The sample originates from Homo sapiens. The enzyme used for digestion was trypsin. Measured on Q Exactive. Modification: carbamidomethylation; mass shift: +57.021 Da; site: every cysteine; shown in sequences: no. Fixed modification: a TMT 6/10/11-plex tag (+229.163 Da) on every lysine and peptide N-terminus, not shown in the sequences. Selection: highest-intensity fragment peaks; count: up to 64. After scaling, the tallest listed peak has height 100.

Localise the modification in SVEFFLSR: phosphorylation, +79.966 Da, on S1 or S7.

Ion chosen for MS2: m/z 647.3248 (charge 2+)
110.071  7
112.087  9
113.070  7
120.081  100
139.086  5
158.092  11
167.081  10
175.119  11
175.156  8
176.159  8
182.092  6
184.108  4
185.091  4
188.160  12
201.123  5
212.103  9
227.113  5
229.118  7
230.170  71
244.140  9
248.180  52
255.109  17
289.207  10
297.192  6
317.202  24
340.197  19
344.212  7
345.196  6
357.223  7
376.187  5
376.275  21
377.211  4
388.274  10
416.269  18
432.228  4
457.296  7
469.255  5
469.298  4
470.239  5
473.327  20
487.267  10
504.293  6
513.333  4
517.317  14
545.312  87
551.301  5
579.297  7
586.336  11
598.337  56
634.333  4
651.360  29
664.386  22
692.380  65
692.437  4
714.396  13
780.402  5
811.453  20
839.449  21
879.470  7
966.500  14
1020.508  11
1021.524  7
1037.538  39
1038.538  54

SVEFFLS(ph)R, with S7 as the site. b1 at 317.202, b3 at 545.312 and b4 at 692.380 will fit S7 but will not fit S1.

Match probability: 99%
Identified fragments: 112.087: Imm-R-17, 120.081: Imm-F, 158.092: y1-17, 175.119: y1, 201.123: VE-28 internal, 229.118: VE internal, 230.170: whole tag, 244.140: y2-98, 289.207: a1, 317.202: b1, 357.223: y3-98, 376.187: VEF internal, 388.274: a2, 416.269: b2, 504.293: y4-98, 517.317: a3, 545.312: b3, 598.337: p-98^2, 651.360: y5-98, 664.386: a4, 692.380: b4, 780.402: y6-98, 811.453: a5, 839.449: b5, 879.470: y7-98